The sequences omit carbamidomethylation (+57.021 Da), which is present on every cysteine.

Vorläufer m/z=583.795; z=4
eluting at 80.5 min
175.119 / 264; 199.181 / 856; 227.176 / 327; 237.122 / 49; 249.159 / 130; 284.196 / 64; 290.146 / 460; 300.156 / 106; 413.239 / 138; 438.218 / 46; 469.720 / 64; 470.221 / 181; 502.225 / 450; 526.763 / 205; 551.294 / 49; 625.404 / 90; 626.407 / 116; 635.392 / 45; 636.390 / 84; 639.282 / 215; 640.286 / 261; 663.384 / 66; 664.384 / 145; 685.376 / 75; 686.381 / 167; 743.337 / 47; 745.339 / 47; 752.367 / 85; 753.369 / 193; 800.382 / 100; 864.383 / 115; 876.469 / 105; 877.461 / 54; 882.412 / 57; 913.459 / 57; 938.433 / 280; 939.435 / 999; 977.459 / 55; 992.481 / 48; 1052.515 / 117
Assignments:
y1: 175.119
y7: 864.383
y8: 977.459
y12^2: 745.339
b2: 227.176
y7-64: 800.382
y8-64: 913.459
b8-18^2: 413.239
a2: 199.181
Putative peptide: LLALGHHTPFMHLGM[+15.9949]AHNYR (probable)
Mods: oxidation on M15 | Monoisotopic mass: 2331.1517 Da | Backbone bonds with an ion: 5 of 19 | Source protein: Alpha-aminoadipic semialdehyde synthase, mitochondrial (Aass, A2VCW9) | Location: 170-189 | Precursor neutral mass: 2331.151 Da

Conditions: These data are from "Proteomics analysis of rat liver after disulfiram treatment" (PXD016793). The sample was taken from Rattus norvegicus. Recorded for this sample: strain: Sprague-Dawley; material: liver; treatment: disulfiram; dose: 100 mg/kg body weight; medium: standard diet; time: 12 weeks. Digestion: trypsin. The fragmentation method was HCD, and the measurements were made on Q Exactive.